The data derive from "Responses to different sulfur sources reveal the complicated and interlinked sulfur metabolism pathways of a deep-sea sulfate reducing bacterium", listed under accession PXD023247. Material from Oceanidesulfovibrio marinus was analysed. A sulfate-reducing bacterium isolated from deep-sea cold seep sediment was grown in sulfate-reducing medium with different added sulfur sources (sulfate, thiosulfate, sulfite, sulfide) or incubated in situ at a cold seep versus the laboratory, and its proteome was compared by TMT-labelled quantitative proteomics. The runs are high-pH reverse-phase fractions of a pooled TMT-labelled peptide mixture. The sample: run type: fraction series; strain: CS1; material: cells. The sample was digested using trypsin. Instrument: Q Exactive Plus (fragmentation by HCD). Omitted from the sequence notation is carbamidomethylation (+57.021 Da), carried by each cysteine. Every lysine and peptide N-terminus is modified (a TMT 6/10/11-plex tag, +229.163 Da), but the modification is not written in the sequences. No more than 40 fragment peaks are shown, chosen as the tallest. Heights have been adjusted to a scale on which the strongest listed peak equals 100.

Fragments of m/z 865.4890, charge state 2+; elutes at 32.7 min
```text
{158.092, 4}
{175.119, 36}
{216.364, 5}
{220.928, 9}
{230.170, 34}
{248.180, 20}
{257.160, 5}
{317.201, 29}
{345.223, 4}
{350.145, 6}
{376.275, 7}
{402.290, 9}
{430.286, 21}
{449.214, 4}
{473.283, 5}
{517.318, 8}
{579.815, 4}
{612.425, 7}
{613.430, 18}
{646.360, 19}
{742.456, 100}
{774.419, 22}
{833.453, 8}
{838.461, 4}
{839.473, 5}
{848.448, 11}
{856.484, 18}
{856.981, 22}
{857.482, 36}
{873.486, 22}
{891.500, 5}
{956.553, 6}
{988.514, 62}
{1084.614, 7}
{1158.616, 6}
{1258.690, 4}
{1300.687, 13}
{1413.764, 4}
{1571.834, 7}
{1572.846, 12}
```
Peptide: SISEQVDGIVQAVR - 99%
PTMs: only the fixed ones; Chemical formula: C71[13C]4H129N20[15N]O25; Theoretical neutral mass: 1728.9573 Da; Precursor mass error: +3.5 ppm; Cleavages seen: 11 of 13; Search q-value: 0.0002; From protein: Cell shape-determining protein MreB (mreB, A0A6P1ZK34); Organism: Oceanidesulfovibrio marinus; Observed mass: 1728.963 Da
Peak labels: 158.092 y1-NH3 | 175.119 y1 | 230.170 cleaved tag | 257.160 y2-NH3 | 317.201 b1 | 345.223 y3 | 402.290 a2 | 430.286 b2 | 473.283 y4 | 517.318 b3 | 646.360 b4 | 742.456 y7 | 774.419 b5 | 839.473 y8-H2O | 856.484 p-H2O(2+) | 856.981 p-H2O(2+) iso1 | 857.482 y8 | 873.486 b6 | 956.553 y9 | 988.514 b7 | 1084.614 y10 | 1158.616 b9 | 1300.687 y12 | 1413.764 y13